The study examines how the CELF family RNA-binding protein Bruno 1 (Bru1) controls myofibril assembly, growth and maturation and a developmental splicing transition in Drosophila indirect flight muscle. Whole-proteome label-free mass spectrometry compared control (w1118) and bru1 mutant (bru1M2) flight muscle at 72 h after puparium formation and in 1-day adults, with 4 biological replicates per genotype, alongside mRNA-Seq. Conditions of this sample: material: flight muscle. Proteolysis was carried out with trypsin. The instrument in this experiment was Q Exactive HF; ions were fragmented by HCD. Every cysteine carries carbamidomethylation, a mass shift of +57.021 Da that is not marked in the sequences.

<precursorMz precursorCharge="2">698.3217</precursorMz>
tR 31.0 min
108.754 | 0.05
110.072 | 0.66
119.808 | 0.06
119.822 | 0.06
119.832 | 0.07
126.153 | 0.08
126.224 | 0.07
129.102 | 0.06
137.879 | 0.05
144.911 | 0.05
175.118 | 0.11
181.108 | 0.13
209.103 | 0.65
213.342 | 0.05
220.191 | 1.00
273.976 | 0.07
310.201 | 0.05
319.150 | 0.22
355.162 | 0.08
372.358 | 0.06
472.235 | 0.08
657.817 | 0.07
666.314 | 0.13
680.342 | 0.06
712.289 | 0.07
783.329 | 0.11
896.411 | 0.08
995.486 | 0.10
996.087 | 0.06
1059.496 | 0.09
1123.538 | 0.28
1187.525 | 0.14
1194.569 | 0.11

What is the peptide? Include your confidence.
{"HAQYLASTSM(ox)DR": "confident"}

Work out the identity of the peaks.
ion	m/z
imm H	110.072
y1+	175.118
a2+	181.108
b2+	209.103
b3-H2O+	319.150
precursor-CH4SO++	666.314
y6+	712.289
y7+	783.329
y8+	896.411
y10-CH4SO+	1123.538
y10+	1187.525
y11-CH4SO+	1194.569

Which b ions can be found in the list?
b2.

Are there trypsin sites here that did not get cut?
None present.

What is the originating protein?
Pre-mRNA-processing factor 19 (Prp19, Q7KLW9), residues 486 to 497.

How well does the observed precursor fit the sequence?
+2.9 ppm, based on a calculated m/z of 698.3197.